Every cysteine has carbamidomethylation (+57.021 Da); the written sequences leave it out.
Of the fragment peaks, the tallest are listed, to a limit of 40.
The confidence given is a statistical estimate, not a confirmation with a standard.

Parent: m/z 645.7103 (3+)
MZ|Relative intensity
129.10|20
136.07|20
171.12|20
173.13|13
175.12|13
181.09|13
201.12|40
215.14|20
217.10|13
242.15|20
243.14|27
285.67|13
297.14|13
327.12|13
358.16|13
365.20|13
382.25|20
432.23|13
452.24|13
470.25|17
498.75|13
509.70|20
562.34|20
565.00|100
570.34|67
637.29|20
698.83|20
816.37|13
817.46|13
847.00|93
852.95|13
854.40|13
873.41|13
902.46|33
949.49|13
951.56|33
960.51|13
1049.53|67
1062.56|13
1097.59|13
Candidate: LEPAAGAFKVPGKVPGGALR
Certainty: 60%
Not ruled out: something else, 40%
Observed mass: 1934.109 Da
Matched peaks: y18^3 565.00, y18^2 847.00, y6 570.34, y10 951.56, b2 243.14, a2 215.14, internal GAL 242.15, y1 175.12, y6^2 285.67

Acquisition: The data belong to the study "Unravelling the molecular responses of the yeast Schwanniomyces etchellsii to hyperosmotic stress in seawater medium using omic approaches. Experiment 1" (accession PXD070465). Recorded for this sample: organism: Schwanniomyces etchellsii; strain: CECT 11406; material: yeast cells. Peptides were produced with trypsin as the protease. Acquired on TripleTOF 6600+.